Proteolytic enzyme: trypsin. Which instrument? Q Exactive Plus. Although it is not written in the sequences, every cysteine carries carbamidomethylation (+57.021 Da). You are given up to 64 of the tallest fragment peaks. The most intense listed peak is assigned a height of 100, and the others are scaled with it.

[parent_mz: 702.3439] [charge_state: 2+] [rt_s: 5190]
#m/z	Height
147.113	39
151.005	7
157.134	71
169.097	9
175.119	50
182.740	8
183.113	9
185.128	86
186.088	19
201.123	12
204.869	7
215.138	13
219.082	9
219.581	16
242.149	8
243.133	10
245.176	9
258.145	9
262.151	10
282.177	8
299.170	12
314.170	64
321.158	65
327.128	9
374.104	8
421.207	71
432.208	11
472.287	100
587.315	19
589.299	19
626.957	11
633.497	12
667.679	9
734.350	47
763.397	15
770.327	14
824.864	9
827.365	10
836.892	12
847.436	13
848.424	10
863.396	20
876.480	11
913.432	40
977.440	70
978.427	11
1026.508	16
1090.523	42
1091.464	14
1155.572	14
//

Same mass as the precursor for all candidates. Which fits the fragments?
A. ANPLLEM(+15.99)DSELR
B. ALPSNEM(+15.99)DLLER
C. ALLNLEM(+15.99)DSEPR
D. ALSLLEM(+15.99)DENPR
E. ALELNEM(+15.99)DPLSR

E; ALELNEM(+15.99)DPLSR. Matched b and y ions per candidate: 2 for A, 3 for B, 2 for C, 2 for D and 10 for E.

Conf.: 99%
Fragment assignments:
157.134: a(2)
175.119: y(1)
183.113: LS-H2O internal
185.128: b(2)
201.123: LS internal
215.138: LE-CO internal
243.133: LE internal
262.151: y(2)
314.170: b(3)
472.287: y(4)
587.315: y(5)
734.350: y(6)
863.396: y(7)
913.432: y(8)-CH4SO
977.440: y(8)
1090.523: y(9)